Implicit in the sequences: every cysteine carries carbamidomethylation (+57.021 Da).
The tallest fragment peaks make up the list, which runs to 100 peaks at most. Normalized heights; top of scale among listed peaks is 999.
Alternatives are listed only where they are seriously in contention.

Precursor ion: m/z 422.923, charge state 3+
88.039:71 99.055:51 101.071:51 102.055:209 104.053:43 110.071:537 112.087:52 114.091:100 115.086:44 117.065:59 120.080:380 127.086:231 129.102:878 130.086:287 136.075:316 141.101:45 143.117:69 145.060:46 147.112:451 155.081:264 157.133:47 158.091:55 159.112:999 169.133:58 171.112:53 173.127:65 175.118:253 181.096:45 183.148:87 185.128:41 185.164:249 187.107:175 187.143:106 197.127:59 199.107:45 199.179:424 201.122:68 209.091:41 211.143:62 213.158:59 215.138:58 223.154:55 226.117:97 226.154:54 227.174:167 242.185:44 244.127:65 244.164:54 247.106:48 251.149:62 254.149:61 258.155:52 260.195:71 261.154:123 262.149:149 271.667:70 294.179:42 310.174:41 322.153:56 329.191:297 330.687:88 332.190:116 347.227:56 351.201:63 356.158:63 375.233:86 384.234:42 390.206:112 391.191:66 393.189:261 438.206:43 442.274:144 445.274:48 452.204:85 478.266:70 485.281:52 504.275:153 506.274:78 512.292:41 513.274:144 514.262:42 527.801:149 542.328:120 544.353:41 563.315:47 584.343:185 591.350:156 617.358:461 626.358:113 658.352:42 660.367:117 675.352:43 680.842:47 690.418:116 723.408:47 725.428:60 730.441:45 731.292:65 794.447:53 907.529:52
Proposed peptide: VLNRLEPLANK
Assignment confidence: almost certain, 99%
Modifications: none
Elemental formula: C56H99N17O16
Calculated monoisotopic mass: 1265.7456 Da
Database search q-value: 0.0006
Protein's organism: Sparus aurata
Order not fixed by the main ion series: N3-E6
Fragment ions:
Imm-E	102.055
Imm-R-NH3	112.087
y1-H2O	129.102
y1-NH3	130.086
y1	147.112
a2	185.164
b2	213.158
y2-NH3	244.127
y2	261.154
y5(2+)	271.667
b3-NH3	310.174
y3	332.190
y4	445.274
y9(2+)	527.801
y5	542.328
y10(2+)	584.343
b6	725.428

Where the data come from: Source organism: Sparus aurata. Conditions of this sample: material: skin mucus; treatment: hypoxia. The peptides result from digestion with trypsin. Tandem mass spectra were obtained on Q Exactive.